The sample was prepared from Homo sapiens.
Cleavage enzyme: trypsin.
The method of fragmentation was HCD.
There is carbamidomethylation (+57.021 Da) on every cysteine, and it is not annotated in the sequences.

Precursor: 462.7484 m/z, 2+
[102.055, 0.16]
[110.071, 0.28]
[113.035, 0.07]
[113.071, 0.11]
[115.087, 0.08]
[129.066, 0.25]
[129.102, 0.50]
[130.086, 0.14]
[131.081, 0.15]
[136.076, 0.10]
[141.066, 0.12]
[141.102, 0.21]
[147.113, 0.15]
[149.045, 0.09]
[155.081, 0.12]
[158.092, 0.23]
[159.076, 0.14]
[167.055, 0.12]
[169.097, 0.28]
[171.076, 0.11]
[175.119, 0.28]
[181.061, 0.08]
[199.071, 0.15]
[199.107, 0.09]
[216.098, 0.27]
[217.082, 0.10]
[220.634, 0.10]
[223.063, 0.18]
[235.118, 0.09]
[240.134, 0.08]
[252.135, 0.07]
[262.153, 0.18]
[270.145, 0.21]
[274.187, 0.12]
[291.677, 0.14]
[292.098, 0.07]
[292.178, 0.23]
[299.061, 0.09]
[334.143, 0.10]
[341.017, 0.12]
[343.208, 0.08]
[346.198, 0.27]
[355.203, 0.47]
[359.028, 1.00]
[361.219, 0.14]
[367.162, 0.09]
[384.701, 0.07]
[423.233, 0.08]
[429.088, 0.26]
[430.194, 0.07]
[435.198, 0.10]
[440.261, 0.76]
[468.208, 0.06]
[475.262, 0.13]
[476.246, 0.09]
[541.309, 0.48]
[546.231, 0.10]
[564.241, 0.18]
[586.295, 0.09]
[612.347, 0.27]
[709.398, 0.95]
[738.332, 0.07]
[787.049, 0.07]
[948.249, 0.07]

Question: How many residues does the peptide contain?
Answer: A total of 9 residues.

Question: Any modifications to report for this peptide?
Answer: No, there is none to report.

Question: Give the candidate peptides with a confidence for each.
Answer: TNPATPPAR
Confidence: almost certain
Not ruled out: none

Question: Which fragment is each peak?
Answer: y1-NH3 = 158.09, y1 = 175.12, b2-NH3 = 199.07, b2 = 216.10, y4^2 = 220.63, internal-PAT-H2O = 252.14, y5-H2O^2 = 262.15, internal-PAT = 270.15, y3 = 343.21, y7-H2O^2 = 346.20, y7^2 = 355.20, b4-NH3 = 367.16, y4-NH3 = 423.23, y4 = 440.26, b5-NH3 = 468.21, y5 = 541.31, y6 = 612.35, y7 = 709.40

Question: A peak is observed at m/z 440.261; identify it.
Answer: What appears at m/z 440.261 is y4, namely the last 4 residues (PPAR), charge 1+.

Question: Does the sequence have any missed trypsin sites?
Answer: No, none.

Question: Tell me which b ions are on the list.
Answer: b2.

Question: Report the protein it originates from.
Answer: PiggyBac transposable element-derived protein 5 (PGBD5, Q8N414), residues 382 to 390.